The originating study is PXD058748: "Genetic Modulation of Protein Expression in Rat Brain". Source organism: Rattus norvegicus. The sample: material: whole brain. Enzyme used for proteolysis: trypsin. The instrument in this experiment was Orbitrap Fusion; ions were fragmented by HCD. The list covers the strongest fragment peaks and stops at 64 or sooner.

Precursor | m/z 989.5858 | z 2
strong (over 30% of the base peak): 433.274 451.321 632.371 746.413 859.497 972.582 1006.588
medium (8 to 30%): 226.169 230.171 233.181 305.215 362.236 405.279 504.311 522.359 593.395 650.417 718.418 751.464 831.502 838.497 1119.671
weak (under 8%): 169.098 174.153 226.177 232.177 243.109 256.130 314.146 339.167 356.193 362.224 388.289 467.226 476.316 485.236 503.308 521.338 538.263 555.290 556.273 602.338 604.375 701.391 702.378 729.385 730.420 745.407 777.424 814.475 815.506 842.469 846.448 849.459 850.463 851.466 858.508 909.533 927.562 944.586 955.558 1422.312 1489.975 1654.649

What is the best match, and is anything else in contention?
(tmtpro)-GAAQNIIPASTGAAK(tmtpro) (0.99)

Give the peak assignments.
451.321 = y1; 522.359 = y2; 593.395 = y3; 650.417 = y4; 751.464 = y5; 838.497 = y6; 909.533 = y7; 1006.588 = y8; 1119.671 = y9; 362.236 = b1; 433.274 = b2; 504.311 = b3; 632.371 = b4; 746.413 = b5; 859.497 = b6; 972.582 = b7; 729.385 = b5-NH3; 842.469 = b6-NH3; 955.558 = b7-NH3; 405.279 = a2; 476.316 = a3; 604.375 = a4; 718.418 = a5; 831.502 = a6; 944.586 = a7; 169.098 = int(PA); 243.109 = int(QN); 256.130 = int(PAS); 314.146 = int(AQN); 356.193 = int(QNI); 485.236 = int(PASTGA); 305.215 = whole tag

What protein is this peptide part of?
Glyceraldehyde-3-phosphate dehydrogenase (Gapdh, P04797), residues 199 to 213 (shared; other genes: 11).